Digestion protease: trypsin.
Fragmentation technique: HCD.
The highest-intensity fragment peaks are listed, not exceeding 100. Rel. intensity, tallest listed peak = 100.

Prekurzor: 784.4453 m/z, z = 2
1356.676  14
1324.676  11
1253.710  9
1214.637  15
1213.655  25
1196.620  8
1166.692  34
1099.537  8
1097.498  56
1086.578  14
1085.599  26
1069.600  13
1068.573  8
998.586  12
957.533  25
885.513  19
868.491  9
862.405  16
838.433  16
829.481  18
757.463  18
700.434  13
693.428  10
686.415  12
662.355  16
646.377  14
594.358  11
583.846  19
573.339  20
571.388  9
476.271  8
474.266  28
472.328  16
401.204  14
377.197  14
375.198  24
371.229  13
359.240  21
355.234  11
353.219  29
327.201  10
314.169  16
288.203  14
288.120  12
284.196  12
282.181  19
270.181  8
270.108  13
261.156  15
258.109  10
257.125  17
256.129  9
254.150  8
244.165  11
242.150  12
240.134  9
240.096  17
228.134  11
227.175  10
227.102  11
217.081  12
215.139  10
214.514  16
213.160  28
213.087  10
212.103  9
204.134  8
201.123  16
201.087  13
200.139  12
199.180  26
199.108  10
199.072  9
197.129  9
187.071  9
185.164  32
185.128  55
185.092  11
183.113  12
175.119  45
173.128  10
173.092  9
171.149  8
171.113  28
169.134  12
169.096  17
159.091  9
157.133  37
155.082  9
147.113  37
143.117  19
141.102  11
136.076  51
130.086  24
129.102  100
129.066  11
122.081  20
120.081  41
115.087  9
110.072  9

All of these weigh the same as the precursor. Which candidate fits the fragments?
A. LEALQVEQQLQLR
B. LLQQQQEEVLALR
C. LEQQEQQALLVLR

The answer is LLQQQQEEVLALR, option B.

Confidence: very strong
Fragment assignments:
175.119  y1
199.180  a2
227.175  b2
288.203  y2
355.234  b3
359.240  y3
472.328  y4
571.388  y5
662.355  y11-H2O²⁺
700.434  y6
829.481  y7
957.533  y8
1068.573  y9-NH3
1085.599  y9
1196.620  y10-NH3
1213.655  y10
1324.676  y11-NH3